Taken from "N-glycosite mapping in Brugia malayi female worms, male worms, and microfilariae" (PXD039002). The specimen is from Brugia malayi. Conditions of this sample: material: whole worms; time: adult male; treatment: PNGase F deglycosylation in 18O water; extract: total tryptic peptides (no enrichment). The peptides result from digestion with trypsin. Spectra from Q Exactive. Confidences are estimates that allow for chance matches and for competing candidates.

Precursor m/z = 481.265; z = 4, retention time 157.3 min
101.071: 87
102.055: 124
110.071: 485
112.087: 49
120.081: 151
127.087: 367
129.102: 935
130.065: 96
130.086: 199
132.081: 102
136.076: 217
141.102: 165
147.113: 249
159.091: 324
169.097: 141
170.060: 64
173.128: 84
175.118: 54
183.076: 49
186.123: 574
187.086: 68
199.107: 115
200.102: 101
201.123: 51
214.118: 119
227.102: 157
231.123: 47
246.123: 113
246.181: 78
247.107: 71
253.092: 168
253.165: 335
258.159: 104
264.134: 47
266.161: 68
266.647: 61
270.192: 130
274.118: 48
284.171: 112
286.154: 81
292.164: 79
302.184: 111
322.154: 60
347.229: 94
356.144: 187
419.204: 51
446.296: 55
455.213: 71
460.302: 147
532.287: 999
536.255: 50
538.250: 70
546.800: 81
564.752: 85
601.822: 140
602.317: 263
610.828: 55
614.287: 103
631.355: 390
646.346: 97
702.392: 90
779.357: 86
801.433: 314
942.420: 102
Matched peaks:
y1	147.113
y2	246.181
y3	347.229
y4	446.296
y7	801.433
y9++	546.800
y10++	610.828
y11++	646.346
b2	270.192
b4	532.287
b4++	266.647
b5	631.355
b6	702.392
y1-H2O	129.102
y1-NH3	130.086
y10-H2O++	601.822
y10-NH3++	602.317
b2-NH3	253.165
b2-NH3++	127.087
internal VT-CO	173.128
internal PE-CO	199.107
internal AQ	200.102
internal VT	201.123
internal PE	227.102
internal YK	292.164
internal PEE	356.144
internal RFD	419.204
internal PEEV	455.213
imm Q	101.071
imm E	102.055
imm R-NH3	112.087
imm F	120.081
imm Y	136.076
Peptide: LRFDVAQYKPEEVTVK [0.99]
PTMs: none; Chemical formula: C88H140N22O26; Source protein: BMA-HSP-25, isoform c (Bma-hsp-25, A0A4E9ERK7); Residues: 131-146; Organism: Brugia malayi; Stretches of unproven order: L1-R2, F3-D4, Y8-K9, P10-E12